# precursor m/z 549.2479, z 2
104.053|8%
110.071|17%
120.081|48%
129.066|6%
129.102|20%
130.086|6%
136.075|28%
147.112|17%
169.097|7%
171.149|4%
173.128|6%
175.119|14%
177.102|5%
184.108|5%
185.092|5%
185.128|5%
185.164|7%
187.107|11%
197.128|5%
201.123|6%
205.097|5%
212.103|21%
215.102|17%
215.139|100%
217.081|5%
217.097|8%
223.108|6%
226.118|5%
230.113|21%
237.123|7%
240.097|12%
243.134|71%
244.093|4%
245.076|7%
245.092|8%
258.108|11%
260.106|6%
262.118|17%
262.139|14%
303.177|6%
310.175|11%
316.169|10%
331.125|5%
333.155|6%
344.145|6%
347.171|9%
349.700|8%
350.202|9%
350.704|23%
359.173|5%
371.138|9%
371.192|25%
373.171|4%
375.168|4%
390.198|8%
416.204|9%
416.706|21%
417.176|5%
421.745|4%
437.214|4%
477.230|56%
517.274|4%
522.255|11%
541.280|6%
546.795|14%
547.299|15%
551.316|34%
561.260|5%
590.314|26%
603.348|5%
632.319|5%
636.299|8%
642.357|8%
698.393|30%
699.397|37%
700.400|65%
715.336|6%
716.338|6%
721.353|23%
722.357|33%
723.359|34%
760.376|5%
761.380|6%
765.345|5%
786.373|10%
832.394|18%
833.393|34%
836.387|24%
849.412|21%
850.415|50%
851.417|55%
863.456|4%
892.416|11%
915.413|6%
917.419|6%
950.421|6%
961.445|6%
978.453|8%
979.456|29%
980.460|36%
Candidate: FNAENPDYK (highly likely, 90%)
Modifications: none; Elemental formula: C49H68N12O17; Theoretical neutral mass: 1096.4825 Da; Error: -1.2 ppm; Intensity explained: 12%; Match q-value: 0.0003; Protein: sn-glycerol-3-phosphate-binding periplasmic protein UgpB (ugpB, P0AG81); Protein positions: 48-56; Organism: Escherichia coli; Neutral mass: 1096.481 Da; Residues whose order the peaks leave open: P6-D7
Identified fragments:
- imm(F), 120.081
- imm(Y), 136.075
- y1-18, 129.102
- y1, 147.112
- b2, 262.118
- y2, 310.175
- y4, 522.255
- b2-17, 245.092
- y5, 636.299
- y8, 950.421
- y1-17, 130.086
- b3, 333.155
- y6, 765.345

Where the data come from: The sample comes from Escherichia coli. The protease used was trypsin. MS instrument: Orbitrap Fusion | fragmentation: HCD.